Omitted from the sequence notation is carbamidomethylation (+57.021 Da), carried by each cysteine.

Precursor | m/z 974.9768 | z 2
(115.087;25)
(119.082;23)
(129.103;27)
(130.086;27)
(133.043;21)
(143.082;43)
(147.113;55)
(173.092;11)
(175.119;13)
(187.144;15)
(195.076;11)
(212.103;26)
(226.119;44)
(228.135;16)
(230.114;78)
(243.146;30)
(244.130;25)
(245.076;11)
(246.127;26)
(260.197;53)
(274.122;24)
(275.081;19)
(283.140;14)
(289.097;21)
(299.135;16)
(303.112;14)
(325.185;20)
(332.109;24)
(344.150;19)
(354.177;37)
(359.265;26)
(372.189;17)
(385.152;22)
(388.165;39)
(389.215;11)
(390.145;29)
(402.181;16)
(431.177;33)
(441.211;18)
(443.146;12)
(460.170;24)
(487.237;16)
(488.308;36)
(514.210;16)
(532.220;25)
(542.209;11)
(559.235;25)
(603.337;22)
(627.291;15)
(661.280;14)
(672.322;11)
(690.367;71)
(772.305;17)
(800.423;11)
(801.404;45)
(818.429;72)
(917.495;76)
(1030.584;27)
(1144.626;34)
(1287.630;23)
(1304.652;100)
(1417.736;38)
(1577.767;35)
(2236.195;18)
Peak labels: y1+ +K at 147.113 | y2+ +I at 260.197 | y3+ +V at 359.265 | y4+ +E at 488.308 | y5+ +D at 603.337 | y6+ +S at 690.367 | y7+ +Q at 818.429 | y8+ +V at 917.495 | y9+ +L at 1030.584 | y10+ +N at 1144.626 | y11+ +C at 1304.652 | y12+ +I at 1417.736 | y13+ +C at 1577.767 | b2+ +AA at 143.082 | b3+ +T at 244.130 | b4+ +Q at 372.189 | b5+ +C at 532.220 | y1-H2O+ at 129.103 | y1-NH3+ at 130.086 | y7-H2O+ at 800.423 | y7-NH3+ at 801.404 | y11-NH3+ at 1287.630 | b3-H2O+ at 226.119 | b4-H2O+ at 354.177 | b5-H2O+ at 514.210 | b6-H2O+ at 627.291 | a2+ at 115.087 | int. AT at 173.092 | int. TQ-H2O at 212.103 | int. NL at 228.135 | int. TQ at 230.114 | int. DE at 245.076 | int. CI-CO at 246.127 | int. CI at 274.122 | int. CN at 275.081 | int. QC at 289.097 | int. SDE at 332.109 | int. ICN at 388.165 | int. TQC at 390.145 | int. QCI at 402.181 | int. SDEV at 431.177 | int. QSDE at 460.170 | int. CNLV at 487.237 | C(cam) immonium at 133.043
Proposed sequence: AATQCICNLVQSDEVIK (99%)
Modified residues: only the fixed ones | Intensity explained: 81% | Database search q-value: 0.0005 | Source protein: Protein unc-45 homolog B (LOC118274680, A0A2H1V0Z9) | Protein positions: 775-791 | Order not fixed by the main ion series: none

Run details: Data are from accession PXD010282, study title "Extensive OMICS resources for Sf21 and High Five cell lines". Species listed for the study: Spodoptera frugiperda and Trichoplusia ni. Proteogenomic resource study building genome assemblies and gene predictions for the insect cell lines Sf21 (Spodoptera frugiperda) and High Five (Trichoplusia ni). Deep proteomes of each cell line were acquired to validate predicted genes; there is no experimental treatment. Sample details: strain: Sf21; material: cells; extract: tryptic peptides, high pH reversed-phase prefractionated; method: MaxQuant Andromeda peak list, HCD FTMS. Digestion was done with trypsin. The software merged each recognised isotope cluster into one peak at charge 1.